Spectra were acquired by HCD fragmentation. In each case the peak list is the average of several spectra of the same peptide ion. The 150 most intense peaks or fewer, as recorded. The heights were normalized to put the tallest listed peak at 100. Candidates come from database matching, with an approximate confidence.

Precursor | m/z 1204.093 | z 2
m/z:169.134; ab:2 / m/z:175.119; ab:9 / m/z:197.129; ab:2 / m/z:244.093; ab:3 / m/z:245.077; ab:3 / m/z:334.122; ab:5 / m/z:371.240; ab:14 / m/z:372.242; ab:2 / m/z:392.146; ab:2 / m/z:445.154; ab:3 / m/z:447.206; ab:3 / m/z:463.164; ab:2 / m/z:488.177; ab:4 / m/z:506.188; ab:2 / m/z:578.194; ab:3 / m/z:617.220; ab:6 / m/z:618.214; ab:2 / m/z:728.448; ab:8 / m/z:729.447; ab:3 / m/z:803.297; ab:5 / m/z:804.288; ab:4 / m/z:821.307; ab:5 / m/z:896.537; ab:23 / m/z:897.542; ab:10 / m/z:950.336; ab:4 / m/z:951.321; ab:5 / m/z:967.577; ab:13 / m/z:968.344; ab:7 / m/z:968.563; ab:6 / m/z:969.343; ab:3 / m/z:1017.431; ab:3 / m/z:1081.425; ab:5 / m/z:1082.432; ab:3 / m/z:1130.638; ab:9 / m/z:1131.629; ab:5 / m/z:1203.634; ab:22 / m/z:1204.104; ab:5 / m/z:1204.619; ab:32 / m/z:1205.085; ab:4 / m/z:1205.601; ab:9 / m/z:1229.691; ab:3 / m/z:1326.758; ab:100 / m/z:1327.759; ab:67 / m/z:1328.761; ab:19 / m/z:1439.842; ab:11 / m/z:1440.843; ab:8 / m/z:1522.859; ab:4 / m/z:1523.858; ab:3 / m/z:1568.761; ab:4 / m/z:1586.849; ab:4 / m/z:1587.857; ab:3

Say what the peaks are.
175.119 (y1 +R) | 371.240 (y3 +PV) | 728.448 (y6 +PFI) | 896.537 (y8 +PA) | 967.577 (y9 +A) | 1130.638 (y10 +Y) | 1326.758 (y12 +PV) | 1439.842 (y13 +I) | 244.093 (b2 +EN) | 506.188 (b4 +FD) | 821.307 (b6 +EW) | 968.344 (b7 +M(+15.99)) | 1081.425 (b8 +I) | 488.177 (b4-H2O) | 617.220 (b5-H2O) | 803.297 (b6-H2O) | 804.288 (b6-NH3) | 950.336 (b7-H2O) | 951.321 (b7-NH3) | 1017.431 (b8-CH4SO) | 1204.104 (parent(2+)) | 169.134 (int(PV-CO)) | 197.129 (int(PV)) | 245.077 (int(DE)) | 334.122 (int(WM(+15.99))) | 392.146 (int(FDE)) | 445.154 (int(EWM(+15.99)-H2O)) | 447.206 (int(WM(+15.99)I)) | 463.164 (int(EWM(+15.99))) | 578.194 (int(DEWM(+15.99))) | 372.242 (y3 isotope) | 618.214 (b5-H2O isotope) | 729.447 (y6 isotope) | 897.542 (y8 isotope) | 969.343 (b7 isotope) | 1082.432 (b8 isotope) | 1131.629 (y10 isotope) | 1327.759 (y12 isotope) | 1328.761 (y12 2nd isotope) | 1440.843 (y13 isotope)

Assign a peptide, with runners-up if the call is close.
ENFDEWM(+15.99)IPVYAPAPFIPVR - near certain

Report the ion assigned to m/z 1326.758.
The peak at m/z 1326.758 is y12: the last 12 residues (PVYAPAPFIPVR), charge 1+.

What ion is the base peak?
That's y12 at m/z 1326.758, in other words the last 12 residues (PVYAPAPFIPVR), charge 1+.

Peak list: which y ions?
y1, y3, y6, y8, y9, y10, y12 and y13.

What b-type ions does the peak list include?
b2, b4, b6, b7 and b8.